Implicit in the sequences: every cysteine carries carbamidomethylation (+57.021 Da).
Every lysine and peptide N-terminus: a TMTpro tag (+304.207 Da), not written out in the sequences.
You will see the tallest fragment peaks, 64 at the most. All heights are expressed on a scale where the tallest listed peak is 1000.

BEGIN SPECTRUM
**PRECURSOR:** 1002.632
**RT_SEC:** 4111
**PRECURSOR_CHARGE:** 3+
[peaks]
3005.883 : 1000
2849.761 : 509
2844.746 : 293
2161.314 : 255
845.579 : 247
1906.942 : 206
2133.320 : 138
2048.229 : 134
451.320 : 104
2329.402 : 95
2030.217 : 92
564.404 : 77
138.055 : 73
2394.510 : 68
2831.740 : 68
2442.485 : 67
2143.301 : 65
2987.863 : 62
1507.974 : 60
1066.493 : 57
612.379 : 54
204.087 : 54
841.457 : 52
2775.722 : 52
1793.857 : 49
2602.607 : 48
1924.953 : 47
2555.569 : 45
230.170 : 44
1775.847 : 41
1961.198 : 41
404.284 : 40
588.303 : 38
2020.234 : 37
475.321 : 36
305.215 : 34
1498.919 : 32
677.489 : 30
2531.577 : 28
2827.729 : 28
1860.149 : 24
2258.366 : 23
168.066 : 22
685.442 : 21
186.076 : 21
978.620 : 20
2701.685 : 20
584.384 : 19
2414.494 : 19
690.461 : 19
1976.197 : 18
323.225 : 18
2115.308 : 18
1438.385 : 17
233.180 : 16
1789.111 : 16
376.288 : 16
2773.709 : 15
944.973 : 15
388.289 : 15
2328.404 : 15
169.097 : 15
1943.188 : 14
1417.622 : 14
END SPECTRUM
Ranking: {"VAHPIRPKPPSATSIPAILK": "99%"}
Modifications: only the fixed ones | Molecular formula: C121[13C]21H240N30[15N]6O33 | Monoisotopic mass: 3004.8735 Da | Bonds covered: 14 of 19 | Protein match: Pre-mRNA-processing factor 19 (Prpf19, Q9JMJ4) | Location: 57-76 | Species: Rattus norvegicus
Peak identities: parent (3005.883), b15 (2161.314), y5 (845.579), a15 (2133.320), b14 (2048.229), y1 (451.320), b17 (2329.402), b14-H2O (2030.217), y2 (564.404), y17 (2394.510), b18 (2442.485), b15-H2O (2143.301), b8 (1507.974), b3 (612.379), y19 (2602.607), b19 (2555.569), b13 (1961.198), b1 (404.284), a14 (2020.234), b2 (475.321), intact tag (305.215), y12 (1498.919), y3 (677.489), y18 (2531.577), b12 (1860.149), b16 (2258.366), b6 (978.620), a3 (584.384), a18 (2414.494), b11 (1789.111), a1 (376.288), b13-H2O (1943.188)

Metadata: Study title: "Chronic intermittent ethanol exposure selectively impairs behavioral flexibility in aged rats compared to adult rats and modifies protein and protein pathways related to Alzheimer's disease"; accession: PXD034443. The material is from Rattus norvegicus. The sample: material: hippocampus; time: young adult (8 weeks old at start); tmt mix: ethanol gavage and water gavage rats; fraction: 1. The protease used was trypsin. Data acquired on Q Exactive HF.